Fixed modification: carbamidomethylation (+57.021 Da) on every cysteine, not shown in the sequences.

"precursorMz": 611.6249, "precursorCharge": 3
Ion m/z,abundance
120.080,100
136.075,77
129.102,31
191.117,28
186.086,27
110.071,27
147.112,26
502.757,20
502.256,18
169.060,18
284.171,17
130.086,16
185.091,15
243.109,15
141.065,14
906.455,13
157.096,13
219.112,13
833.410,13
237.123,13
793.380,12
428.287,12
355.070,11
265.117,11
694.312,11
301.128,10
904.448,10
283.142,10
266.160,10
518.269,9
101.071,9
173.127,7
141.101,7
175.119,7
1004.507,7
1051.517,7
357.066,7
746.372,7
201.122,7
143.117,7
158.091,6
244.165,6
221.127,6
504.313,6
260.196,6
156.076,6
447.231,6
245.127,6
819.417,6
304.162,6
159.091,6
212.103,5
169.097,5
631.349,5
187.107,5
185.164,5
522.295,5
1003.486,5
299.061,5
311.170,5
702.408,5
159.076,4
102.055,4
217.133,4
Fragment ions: 147.11 (y1 +K), 284.17 (y2 +H), 447.23 (y3 +Y), 518.27 (y4 +A), 631.35 (y5 +I), 746.37 (y6 +D), 833.41 (y7 +S), 904.45 (y8 +A), 1051.52 (y9 +F), 186.09 (b2 +AN), 243.11 (b3 +G), 129.10 (y1-H2O), 130.09 (y1-NH3), 266.16 (y2-H2O), 169.06 (b2-NH3), 158.09 (a2), 141.07 (int AS-H2O), 159.08 (int AS), 191.12 (int FA-CO), 219.11 (int FA), 237.12 (int TY-CO), 265.12 (int TY), 301.13 (int YH), 101.07 (immonium Q), 110.07 (immonium H), 120.08 (immonium F), 136.08 (immonium Y)
Call: ANGQFTYFASDIAYHK
Certainty: very strong
Molecular formula: C85H117N21O25
Share of listed intensity explained: 65%
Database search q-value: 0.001

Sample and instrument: Digestion of the proteins employed trypsin. The instrument was Q Exactive, and the fragmentation method was HCD.